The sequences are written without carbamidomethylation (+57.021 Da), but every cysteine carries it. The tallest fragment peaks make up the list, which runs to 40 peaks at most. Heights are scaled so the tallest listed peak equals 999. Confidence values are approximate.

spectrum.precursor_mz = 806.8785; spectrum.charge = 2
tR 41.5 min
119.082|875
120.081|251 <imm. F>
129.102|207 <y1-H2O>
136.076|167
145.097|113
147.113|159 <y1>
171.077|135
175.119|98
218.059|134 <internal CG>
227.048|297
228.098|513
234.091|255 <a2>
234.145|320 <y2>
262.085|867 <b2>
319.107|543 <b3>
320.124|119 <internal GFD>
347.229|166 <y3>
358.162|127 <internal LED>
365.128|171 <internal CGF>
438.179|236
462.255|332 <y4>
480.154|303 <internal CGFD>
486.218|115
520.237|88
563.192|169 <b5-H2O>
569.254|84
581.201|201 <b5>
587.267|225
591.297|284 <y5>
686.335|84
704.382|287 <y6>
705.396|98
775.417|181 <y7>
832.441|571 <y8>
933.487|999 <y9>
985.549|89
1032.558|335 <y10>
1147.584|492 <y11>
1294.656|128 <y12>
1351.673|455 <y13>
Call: TCGFDVTGALEDISK
Assignment confidence: very high
Mods: only the fixed ones; Molecular formula: C68H109N17O26S; Error: -1.6 ppm; Matched intensity: 71%; Taxon: Equus caballus; Neutral mass: 1611.742 Da

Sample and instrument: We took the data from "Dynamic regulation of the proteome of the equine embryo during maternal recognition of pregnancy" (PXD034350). Organism: Equus caballus. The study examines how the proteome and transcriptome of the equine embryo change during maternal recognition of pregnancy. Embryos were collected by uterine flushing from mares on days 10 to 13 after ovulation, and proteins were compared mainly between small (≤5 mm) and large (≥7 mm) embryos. The sample: material: embryo (conceptus). Digestion enzyme: trypsin. The peptide ions were fragmented by HCD; the mass spectrometer was Q Exactive HF.